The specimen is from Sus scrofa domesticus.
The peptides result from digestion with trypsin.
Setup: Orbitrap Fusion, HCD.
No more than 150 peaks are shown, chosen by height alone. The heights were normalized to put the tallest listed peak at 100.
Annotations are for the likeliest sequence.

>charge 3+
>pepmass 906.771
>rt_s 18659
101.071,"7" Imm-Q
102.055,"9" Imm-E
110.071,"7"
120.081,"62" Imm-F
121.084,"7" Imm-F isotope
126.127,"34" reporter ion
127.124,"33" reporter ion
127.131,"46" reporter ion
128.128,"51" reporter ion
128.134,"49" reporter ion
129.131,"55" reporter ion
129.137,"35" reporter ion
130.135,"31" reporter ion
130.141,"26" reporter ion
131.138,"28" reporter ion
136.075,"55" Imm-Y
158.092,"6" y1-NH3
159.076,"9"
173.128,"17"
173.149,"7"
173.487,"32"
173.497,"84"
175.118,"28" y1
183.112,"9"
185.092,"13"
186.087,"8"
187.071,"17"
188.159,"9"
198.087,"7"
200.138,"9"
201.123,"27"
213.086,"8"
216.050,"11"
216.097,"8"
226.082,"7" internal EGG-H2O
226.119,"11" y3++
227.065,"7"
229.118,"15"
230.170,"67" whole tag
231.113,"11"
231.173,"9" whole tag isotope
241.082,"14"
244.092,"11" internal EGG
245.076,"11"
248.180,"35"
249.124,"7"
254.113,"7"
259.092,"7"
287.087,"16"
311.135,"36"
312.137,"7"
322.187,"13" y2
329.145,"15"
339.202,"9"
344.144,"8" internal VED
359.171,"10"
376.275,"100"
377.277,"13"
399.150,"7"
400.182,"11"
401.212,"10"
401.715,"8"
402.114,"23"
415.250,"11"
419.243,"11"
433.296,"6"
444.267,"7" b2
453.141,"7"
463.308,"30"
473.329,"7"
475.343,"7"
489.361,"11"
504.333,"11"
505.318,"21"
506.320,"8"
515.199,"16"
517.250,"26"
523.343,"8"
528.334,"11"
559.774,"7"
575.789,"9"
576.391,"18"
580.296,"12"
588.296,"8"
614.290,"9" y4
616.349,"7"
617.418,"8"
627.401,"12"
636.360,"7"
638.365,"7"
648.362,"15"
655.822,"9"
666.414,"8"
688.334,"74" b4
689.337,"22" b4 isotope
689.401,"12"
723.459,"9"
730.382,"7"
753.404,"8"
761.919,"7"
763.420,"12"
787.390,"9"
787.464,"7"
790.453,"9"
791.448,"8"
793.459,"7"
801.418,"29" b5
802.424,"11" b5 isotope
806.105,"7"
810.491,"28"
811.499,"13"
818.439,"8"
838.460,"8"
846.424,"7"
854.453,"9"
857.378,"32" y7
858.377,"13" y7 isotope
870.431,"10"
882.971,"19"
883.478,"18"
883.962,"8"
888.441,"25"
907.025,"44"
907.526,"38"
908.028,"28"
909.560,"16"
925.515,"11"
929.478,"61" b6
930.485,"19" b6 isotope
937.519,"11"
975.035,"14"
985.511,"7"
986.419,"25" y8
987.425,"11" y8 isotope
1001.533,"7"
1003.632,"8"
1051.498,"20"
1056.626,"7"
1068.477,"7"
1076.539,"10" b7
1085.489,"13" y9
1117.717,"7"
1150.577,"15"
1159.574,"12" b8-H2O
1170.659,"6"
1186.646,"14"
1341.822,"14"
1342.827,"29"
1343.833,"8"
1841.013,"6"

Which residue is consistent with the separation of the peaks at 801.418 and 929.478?
It works out to 128.060, which fits glutamine (Q) (residue mass 128.059).

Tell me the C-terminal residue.
Arginine (R).

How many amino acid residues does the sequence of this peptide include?
21 residues in total.

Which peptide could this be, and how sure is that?
1) [TMT6plex]-DVEDLQFTVEDLVEGGEYEFR (very high, 99%)

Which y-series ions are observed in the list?
y1, y2, y3, y4, y7, y8 and y9.